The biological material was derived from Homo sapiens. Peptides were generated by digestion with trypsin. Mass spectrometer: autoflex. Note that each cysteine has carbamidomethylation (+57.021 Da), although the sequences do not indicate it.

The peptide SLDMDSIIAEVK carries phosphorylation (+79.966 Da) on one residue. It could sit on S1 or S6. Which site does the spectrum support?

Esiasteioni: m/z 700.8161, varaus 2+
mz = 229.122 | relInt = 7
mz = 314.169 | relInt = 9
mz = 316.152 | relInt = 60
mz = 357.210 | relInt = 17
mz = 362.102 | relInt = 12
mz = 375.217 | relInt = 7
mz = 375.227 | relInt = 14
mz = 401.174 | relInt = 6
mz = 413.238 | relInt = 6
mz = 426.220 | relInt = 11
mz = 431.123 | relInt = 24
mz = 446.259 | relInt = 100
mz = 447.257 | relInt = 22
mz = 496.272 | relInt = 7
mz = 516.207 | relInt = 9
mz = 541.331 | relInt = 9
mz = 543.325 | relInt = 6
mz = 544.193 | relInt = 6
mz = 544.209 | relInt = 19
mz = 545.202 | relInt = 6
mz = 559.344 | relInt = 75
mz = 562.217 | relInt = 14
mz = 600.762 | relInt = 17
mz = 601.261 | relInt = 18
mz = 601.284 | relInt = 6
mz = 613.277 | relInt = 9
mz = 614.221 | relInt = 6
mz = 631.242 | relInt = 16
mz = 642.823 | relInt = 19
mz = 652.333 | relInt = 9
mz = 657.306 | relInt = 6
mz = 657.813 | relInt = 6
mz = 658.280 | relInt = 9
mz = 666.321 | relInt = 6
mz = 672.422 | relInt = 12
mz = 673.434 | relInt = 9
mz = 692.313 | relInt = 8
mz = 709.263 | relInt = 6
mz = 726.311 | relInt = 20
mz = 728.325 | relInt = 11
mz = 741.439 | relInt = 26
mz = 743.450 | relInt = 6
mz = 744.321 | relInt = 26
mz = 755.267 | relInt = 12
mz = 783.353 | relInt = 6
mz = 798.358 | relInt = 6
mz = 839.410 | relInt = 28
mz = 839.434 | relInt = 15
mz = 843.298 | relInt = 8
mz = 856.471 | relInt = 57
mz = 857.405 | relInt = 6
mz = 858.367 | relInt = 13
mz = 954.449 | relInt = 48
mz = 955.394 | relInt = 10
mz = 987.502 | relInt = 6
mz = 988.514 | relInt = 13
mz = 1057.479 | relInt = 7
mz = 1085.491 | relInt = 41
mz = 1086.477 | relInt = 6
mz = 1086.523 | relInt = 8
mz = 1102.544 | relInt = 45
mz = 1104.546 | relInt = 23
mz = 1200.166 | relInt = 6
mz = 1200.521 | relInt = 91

A modification at S6 accounts for b3+ at 316.152, y8+ at 954.449 and y10+ at 1200.521, whereas one at S1 does not. With the modification at S6, the peptide reads SLDMDS[+79.9663]IIAEVK.

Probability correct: 99%
Identified fragments: 375.227 -> y3+; 446.259 -> y4+; 559.344 -> y5+; 672.422 -> y6+; 839.434 -> y7+; 954.449 -> y8+; 1085.491 -> y9+; 1200.521 -> y10+; 600.762 -> y10++; 657.306 -> y11++; 316.152 -> b3+; 562.217 -> b5+; 955.394 -> b8+; 357.210 -> y3-H2O+; 541.331 -> y5-H2O+; 741.439 -> y7-H3PO4+; 856.471 -> y8-H3PO4+; 987.502 -> y9-H3PO4+; 1102.544 -> y10-H3PO4+; 544.209 -> b5-H2O+; 631.242 -> b6-H3PO4+; 744.321 -> b7-H3PO4+; 857.405 -> b8-H3PO4+; 1057.479 -> b10-H3PO4+; 692.313 -> precursor-NH3++; 314.169 -> IAE internal; 362.102 -> DMD internal; 413.238 -> IAEV internal; 601.261 -> y10++ isotope; 657.813 -> y11++ isotope